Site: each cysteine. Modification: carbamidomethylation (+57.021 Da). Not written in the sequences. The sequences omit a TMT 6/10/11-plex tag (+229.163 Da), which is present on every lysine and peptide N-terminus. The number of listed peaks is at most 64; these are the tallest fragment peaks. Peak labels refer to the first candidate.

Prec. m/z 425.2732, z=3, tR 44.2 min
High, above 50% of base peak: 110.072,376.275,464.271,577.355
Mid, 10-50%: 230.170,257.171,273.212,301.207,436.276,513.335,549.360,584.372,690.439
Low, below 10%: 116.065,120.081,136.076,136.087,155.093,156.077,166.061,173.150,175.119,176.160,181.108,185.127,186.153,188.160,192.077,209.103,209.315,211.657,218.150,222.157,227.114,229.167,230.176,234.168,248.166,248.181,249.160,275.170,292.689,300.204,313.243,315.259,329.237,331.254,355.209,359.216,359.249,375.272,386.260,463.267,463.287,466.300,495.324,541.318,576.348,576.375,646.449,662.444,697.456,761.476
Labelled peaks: {"376.275": "y1", "513.335": "y2", "257.171": "y2++", "584.372": "y3", "292.689": "y3++", "697.456": "y4", "301.207": "b1", "464.271": "b2", "577.355": "b3", "690.439": "b4", "761.476": "b5", "359.249": "y1-NH3", "495.324": "y2-H2O", "273.212": "a1", "436.276": "a2", "549.360": "a3", "662.444": "a4", "181.108": "int AH-CO", "185.127": "int LA", "209.103": "int AH", "110.072": "H immonium", "136.076": "Y immonium", "230.170": "tag ion"}
Candidate: AYILAHK
ID confidence: high, 99%
Formula: C55[13C]8H102N12[15N]2O13; Theoretical neutral mass: 1272.7960 Da; Share of listed intensity explained: 87%; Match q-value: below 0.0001; Source protein: Nucleoside diphosphate kinase 6 (NME6, O75414); Protein positions: 83-89; Measured neutral mass: 1272.798 Da; Stretches of unproven order: none

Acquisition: The analysed material came from Homo sapiens. Sample details: run type: fraction series; material: cells; fraction: 7. The peptides come from proteins digested with trypsin. Instrument: Q Exactive HF, HCD.